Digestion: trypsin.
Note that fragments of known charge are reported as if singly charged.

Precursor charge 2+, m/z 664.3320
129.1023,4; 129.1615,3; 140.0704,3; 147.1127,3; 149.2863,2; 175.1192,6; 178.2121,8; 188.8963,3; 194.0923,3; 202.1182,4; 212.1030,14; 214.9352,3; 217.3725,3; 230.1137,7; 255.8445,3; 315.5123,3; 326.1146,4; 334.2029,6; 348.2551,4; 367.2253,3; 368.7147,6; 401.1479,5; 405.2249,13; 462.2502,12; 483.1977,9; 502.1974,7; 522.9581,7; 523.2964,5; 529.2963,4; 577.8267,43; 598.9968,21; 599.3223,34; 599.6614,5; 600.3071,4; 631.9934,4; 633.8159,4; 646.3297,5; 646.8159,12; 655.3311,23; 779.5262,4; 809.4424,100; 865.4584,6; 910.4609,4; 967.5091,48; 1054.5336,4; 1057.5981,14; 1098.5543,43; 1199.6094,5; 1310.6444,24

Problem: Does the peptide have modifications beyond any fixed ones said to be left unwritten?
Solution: No.

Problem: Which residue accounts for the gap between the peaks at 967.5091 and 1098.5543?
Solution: The residue mass of methionine (M) is 131.0405, which matches the gap of 131.0452.

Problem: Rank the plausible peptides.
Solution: QTMGTPIHTWR - very high, 99%

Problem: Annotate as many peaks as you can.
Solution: 175.1192 y1, 462.2502 y3, 809.4424 y6, 405.2249 y6 2+, 967.5091 y8, 1098.5543 y9, 1199.6094 y10, 600.3071 y10 2+, 230.1137 b2, 212.1030 b2-H2O, 401.1479 b4-NH3, 502.1974 b5-NH3, 202.1182 a2, 655.3311 precursor-H2O 2+

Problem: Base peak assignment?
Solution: That peak, m/z 809.4424, is y6: the last 6 residues (PIHTWR), charge 1+.